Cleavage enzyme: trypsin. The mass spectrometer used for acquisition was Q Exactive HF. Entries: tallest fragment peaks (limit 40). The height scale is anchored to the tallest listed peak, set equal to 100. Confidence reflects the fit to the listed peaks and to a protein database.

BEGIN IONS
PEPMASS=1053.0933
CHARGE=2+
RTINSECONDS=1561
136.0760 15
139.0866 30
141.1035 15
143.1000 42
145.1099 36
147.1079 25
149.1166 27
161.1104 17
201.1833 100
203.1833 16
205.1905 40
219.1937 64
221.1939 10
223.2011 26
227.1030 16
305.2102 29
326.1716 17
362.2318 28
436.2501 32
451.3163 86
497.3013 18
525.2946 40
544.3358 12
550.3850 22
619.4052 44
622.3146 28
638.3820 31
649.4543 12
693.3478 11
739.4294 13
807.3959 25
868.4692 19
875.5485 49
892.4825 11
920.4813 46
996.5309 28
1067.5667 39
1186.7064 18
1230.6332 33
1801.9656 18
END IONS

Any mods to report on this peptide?
Yes, this peptide carries an iTRAQ 8-plex tag on the N-terminus and an iTRAQ 8-plex tag on K13.

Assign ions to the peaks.
y1 at 451.32 | y2 at 550.39 | y3 at 649.45 | y5 at 875.55 | b1 at 362.23 | b2 at 525.29 | b3 at 638.38 | b4 at 739.43 | b5 at 868.47 | b6 at 996.53 | b7 at 1067.57 | b8 at 1230.63 | a2 at 497.30 | internal-PEV at 326.17 | Imm-Y at 136.08 | intact tag at 305.21

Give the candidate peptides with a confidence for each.
(+304.21)-GYLTEQAYPEVVK(+304.21)
Reliability: very strong, 99%
Other contenders: n/a
Another precursor seems to contribute: (+304.21)-MADAGGLPQLTQPAK(+304.21) (2+, m/z 1053.60): y3 at 619.41 | b3 at 622.31 | b6 at 807.40 | b7 at 920.48 | y8 at 1186.71